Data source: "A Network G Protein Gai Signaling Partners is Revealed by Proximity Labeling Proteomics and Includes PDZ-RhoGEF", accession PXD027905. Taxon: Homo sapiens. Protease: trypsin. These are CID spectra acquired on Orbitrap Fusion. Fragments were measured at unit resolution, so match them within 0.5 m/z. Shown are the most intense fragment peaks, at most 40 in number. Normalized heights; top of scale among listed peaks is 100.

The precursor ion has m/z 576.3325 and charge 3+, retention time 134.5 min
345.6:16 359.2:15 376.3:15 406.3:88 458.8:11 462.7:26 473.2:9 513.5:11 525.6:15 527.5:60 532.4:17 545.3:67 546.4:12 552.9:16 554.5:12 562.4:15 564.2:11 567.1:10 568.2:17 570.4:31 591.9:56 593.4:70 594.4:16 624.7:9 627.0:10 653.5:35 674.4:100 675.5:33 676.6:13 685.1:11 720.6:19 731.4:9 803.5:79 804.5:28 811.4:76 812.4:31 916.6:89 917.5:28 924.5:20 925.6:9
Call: (tmt)-ISYPLLHEWALR
ID confidence: near certain
Formula: C80[13C]4H128N19[15N]O19
Error: -0.7 ppm
Bonds covered: 7 of 11
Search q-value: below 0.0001
Protein match: Melanoma-associated antigen 6 (MAGEA6, P43360)
Position in protein: 299-310
Precursor neutral mass: 1725.976 Da
Order taken from the database: I1-Y3, P4-L5, L11-R12
Peak annotations:
  674.4 y5
  916.6 b6
  406.3 y6 2+
  803.5 b5
  811.4 y6
  593.4 b3
  545.3 y4
  527.5 b7 2+
  591.9 b8 2+
  675.5 y5 iso1
  570.4 precursor-H2O 3+
  812.4 y6 iso1
  804.5 b5 iso1
  917.5 b6 iso1
  462.7 y7 2+ or y11 3+
  924.5 y7
  720.6 b10 2+
  568.2 y9 2+
  594.4 b3 iso1
  359.2 y3
  546.4 y4 iso1
  458.8 b6 2+
  685.1 b9 2+
  925.6 y7 iso1